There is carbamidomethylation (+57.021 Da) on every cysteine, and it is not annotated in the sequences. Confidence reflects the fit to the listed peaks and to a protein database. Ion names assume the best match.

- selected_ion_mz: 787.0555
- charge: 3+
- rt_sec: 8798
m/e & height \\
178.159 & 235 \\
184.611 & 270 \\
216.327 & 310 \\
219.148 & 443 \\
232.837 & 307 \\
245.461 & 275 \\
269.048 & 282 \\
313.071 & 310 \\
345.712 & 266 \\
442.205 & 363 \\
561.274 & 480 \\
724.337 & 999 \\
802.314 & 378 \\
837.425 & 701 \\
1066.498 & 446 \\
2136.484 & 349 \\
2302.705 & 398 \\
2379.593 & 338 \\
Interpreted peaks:
561.274 → y4
724.337 → y5
837.425 → y6
1066.498 → y8
219.148 → a2
Putative peptide: VFLALANSMAFQNDIYEWAR (prob. 60%)
Neutral mass: 2358.145 Da

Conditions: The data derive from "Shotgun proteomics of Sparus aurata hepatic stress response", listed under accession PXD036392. Sample: Sparus aurata. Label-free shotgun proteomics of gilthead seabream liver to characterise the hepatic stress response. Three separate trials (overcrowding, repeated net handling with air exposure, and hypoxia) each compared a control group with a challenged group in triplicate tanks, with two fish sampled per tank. Sample conditions: material: liver; trial: overcrowding; time: 54 days. The peptides come from proteins digested with trypsin. Instrument = Q Exactive.